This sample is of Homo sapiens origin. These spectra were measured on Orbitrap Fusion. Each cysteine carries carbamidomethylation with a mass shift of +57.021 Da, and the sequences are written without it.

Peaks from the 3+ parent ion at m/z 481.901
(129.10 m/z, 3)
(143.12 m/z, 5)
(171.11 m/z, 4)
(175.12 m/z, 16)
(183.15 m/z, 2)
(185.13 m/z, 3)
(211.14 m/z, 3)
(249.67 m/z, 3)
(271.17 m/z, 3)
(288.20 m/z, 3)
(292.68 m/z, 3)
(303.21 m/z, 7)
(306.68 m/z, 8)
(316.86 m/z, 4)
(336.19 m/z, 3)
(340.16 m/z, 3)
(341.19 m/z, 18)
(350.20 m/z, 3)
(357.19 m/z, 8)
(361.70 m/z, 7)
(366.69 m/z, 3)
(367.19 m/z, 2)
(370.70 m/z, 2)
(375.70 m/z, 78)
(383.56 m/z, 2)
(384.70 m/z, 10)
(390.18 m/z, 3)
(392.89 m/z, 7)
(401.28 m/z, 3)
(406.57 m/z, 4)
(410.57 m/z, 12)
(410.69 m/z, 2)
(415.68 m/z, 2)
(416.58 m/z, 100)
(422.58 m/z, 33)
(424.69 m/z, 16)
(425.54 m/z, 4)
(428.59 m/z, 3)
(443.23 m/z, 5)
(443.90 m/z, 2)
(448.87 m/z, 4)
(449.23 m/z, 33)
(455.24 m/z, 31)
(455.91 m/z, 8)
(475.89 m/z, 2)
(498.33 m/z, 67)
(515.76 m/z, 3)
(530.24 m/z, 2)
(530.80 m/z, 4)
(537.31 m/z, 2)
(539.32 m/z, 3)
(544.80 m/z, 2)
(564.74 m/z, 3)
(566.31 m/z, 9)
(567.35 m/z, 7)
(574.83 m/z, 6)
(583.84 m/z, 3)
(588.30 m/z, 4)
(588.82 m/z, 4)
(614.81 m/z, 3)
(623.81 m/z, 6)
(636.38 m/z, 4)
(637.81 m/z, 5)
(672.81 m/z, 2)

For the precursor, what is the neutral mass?
1442.681 Da, from (m/z − 1.00728) × 3.

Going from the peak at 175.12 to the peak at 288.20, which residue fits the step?
Between the peaks lies a gap of 113.08, matching leucine or isoleucine (L/I), for which the residue mass is 113.08.

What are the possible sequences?
VAERRS[+79.9663]S[+79.9663]PLLR (near certain, 99%)

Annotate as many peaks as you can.
- y1, 175.12
- y2, 288.20
- y3, 401.28
- y4, 498.33
- y4^2, 249.67
- y10^2, 672.81
- y10^3, 448.87
- b2, 171.11
- b5^2, 306.68
- b6^2, 390.18
- y2-NH3, 271.17
- y5-H3PO4, 567.35
- y9-H3PO4^2, 588.30
- y10-H3PO4^2, 623.81
- b6-H3PO4^2, 341.19
- b7-H3PO4^2, 424.69
- a2, 143.12
- parent-H3PO4^3, 449.23
- parent-H2O^3, 475.89